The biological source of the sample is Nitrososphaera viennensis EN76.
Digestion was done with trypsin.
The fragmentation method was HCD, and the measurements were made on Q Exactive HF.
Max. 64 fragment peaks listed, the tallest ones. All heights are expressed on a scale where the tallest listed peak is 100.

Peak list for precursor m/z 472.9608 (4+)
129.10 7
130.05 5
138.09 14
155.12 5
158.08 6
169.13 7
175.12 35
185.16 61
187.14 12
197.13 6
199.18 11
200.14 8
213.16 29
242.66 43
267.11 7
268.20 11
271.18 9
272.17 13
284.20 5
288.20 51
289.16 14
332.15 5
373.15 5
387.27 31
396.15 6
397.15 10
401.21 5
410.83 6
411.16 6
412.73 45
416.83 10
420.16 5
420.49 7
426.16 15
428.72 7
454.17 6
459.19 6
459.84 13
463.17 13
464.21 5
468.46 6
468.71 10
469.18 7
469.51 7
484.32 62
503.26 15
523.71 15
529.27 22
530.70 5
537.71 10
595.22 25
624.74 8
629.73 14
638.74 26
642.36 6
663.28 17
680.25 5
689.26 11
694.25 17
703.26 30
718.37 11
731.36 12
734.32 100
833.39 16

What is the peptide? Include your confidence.
[Acetyl]-QM[Oxidation]SHEHEHDSEPVLR, 99%

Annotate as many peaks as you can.
734.32 is y(12)-NH3++, 484.32 is y(4), 185.16 is int(VL-CO), 288.20 is y(2), 242.66 is y(4)++, 175.12 is y(1), 387.27 is y(3), 703.26 is b(11)++, 213.16 is int(VL), 638.74 is b(10)++, 595.22 is b(9)++, 694.25 is b(11)-H2O++, 426.16 is b(10)+++, 629.73 is b(10)-H2O++, 468.71 is precursor-NH3++++, 397.15 is b(9)+++, 537.71 is b(8)++, 271.18 is y(2)-NH3, 169.13 is int(PV-CO), 469.18 is b(7)++, 267.11 is int(HE), 468.46 is precursor-H2O++++, 197.13 is int(PV), 396.15 is b(6)-NH3++